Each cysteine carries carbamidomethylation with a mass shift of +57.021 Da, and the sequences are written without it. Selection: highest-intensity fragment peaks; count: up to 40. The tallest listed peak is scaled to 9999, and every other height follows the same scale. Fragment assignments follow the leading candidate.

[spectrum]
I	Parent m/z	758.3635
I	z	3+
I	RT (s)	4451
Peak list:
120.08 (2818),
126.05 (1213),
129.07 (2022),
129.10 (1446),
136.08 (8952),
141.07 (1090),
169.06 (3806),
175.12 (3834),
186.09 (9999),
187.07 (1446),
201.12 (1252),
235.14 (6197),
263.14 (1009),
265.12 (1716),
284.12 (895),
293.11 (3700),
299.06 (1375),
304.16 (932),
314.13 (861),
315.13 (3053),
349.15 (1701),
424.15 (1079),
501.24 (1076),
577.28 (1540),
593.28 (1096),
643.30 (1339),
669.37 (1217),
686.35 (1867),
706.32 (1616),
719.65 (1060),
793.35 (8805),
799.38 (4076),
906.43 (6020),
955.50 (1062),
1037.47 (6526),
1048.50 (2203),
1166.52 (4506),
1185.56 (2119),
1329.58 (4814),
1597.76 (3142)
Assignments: 175.12 y(1) +R | 304.16 y(2) +E | 1048.50 y(8) | 1185.56 y(9) +H | 593.28 y(9)²⁺ | 1597.76 y(13) | 799.38 y(13)²⁺ | 263.14 b(2) +YV | 235.14 a(2) | 314.13 PSE internal | 315.13 GEQ internal | 136.08 Imm-Y
Proposed peptide: YVGEQVPSEVHSQTWELER (very likely, 90%)
Mods: none
Monoisotopic mass: 2272.0760 Da
Mass error: -3.2 ppm
Explained intensity: 33%
Bonds covered: 6 of 18
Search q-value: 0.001
Protein match: Coiled-coil alpha-helical rod protein 1 (CCHCR1, Q8TD31)
Location: 252-270
Measured neutral mass: 2272.069 Da
Order not shown by the fragments: Y1-V2, G3-V6, P7-V10, S12-L17
Looks chimeric with: GQYEMLSECLER/2 at m/z 757.83, with 186.09 b(2) | 349.15 b(3) | 577.28 y(4) | 706.32 y(5) | 793.35 y(6) | 906.43 y(7) | 1037.47 y(8) | 1166.52 y(9) | 1329.58 y(10)

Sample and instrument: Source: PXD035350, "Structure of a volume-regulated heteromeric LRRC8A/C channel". Organisms in this study: Homo sapiens and Mus musculus. Cleavage enzyme: trypsin. MS/MS acquired on Orbitrap Exploris 480.